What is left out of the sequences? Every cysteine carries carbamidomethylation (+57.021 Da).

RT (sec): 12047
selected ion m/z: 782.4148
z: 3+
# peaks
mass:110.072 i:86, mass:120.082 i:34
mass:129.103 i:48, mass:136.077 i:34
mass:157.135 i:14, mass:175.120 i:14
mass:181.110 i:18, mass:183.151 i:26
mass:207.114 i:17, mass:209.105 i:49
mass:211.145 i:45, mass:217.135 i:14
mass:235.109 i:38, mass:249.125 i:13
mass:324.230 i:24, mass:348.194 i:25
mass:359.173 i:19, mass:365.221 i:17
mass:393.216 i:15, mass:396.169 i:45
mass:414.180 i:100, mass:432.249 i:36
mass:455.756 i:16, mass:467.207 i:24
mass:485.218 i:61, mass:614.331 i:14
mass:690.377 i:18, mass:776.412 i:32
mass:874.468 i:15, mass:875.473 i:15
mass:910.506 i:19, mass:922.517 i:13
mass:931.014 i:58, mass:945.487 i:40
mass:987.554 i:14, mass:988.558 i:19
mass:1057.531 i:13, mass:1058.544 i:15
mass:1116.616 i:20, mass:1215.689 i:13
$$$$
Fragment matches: 432.249 is y4+, 910.506 is y8+, 455.756 is y8++, 931.014 is y17++, 690.377 is y19+++ +HA, 414.180 is b3+ +EFH, 485.218 is b4+ +A, 396.169 is b3-H2O+, 467.207 is b4-H2O+, 249.125 is a2+, 776.412 is precursor-H2O+++, 181.110 is int HA-CO, 183.151 is int PL-CO, 209.105 is int HA, 211.145 is int PL, 324.230 is int PLI, 110.072 is imm H, 120.082 is imm F
Likeliest peptide: EFHAPLIIDENGVHELVKN(deam)GI
Probability correct: 60%
Other contenders: anything else (confidence 40%)
Observed mass: 2344.223 Da

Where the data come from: Taxonomy: Homo sapiens. MS/MS fragmentation: HCD.